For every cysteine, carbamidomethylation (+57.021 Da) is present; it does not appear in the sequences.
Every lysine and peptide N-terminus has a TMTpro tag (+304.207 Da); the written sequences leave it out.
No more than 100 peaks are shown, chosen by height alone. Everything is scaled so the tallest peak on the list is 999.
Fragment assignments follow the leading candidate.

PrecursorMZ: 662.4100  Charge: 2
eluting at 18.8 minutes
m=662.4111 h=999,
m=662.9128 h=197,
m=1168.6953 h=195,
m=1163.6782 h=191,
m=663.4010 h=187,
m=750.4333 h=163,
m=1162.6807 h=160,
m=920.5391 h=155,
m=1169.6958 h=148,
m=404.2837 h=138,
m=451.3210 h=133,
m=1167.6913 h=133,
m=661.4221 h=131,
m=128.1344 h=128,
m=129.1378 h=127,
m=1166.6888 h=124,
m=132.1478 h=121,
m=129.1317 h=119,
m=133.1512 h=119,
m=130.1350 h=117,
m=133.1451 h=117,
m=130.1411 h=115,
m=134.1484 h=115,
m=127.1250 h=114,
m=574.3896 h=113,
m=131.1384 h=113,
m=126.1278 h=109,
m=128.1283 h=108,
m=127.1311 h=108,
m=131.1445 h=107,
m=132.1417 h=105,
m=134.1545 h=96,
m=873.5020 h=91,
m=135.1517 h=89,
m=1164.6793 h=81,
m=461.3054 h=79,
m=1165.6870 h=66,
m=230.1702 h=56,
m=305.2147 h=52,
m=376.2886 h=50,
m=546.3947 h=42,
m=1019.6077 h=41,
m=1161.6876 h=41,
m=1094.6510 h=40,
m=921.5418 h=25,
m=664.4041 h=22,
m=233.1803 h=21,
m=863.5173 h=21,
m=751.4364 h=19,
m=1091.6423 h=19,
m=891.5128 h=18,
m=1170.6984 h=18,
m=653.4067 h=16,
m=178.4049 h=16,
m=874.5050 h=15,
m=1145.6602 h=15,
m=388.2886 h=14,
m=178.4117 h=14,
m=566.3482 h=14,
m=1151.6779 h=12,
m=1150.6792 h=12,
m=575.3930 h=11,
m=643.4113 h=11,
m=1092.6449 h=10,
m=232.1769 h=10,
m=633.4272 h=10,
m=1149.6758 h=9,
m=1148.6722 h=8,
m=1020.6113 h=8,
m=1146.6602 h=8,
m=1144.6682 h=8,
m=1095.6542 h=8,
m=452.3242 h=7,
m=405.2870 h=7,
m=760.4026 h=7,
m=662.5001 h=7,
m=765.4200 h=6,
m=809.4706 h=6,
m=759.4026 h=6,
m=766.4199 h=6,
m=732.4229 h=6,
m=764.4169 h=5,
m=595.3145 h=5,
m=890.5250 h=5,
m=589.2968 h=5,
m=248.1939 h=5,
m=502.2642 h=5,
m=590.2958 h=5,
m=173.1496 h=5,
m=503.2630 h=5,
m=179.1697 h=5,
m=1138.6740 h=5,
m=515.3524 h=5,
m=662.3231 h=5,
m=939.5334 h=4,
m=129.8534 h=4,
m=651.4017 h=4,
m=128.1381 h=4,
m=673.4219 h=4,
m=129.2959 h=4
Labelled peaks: p^2 662.4111; p^2 isotope 662.9128; y4 750.4333; y6 920.5391; b1 404.2837; y1 451.3210; reporter 128.1344; reporter 129.1378; reporter 132.1478; reporter 129.1317; reporter 133.1512; reporter 130.1350; reporter 133.1451; reporter 130.1411; reporter 134.1484; reporter 127.1250; b3 574.3896; reporter 131.1384; reporter 126.1278; reporter 128.1283; reporter 127.1311; reporter 131.1445; reporter 132.1417; reporter 134.1545; b6 873.5020; reporter 135.1517; b2 461.3054; cleaved tag 305.2147; a1 376.2886; a3 546.3947; y6 isotope 921.5418; y5 863.5173; y4 isotope 751.4364; p-H2O^2 653.4067; b6 isotope 874.5050; y2 566.3482; b3 isotope 575.3930; b4-H2O 643.4113; y1 isotope 452.3242; b1 isotope 405.2870; y4-H2O 732.4229; reporter 128.1381
Peptide: VGISPDK
Probability: 0.85
Elemental formula: C47[13C]14H104N10[15N]4O17
Calculated monoisotopic mass: 1322.8055 Da
Mass error: -0.0 ppm
Intensity explained: 69%
Protein: Glycine--tRNA ligase (GARS1, P41250)
Protein positions: 420-426
Taxon: Homo sapiens
Observed mass: 1322.805 Da
Residues the ladder does not order: S4-P5

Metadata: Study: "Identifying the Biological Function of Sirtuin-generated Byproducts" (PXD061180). The sample originates from Homo sapiens. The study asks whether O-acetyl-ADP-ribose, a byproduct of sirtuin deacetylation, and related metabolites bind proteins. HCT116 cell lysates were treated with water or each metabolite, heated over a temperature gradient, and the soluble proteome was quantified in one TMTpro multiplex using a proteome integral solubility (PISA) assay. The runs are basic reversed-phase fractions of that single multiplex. The sample: strain: HCT116; material: cell lysate; extract: soluble fraction after 48-58 °C heat gradient; multiplexed treatments: water control, O-acetyl-ADP-ribose, ADP-ribose, nicotinamide, NAD, AMP (1 mM each). Proteolysis: trypsin. Instrument and fragmentation method: Orbitrap Fusion Lumos, HCD.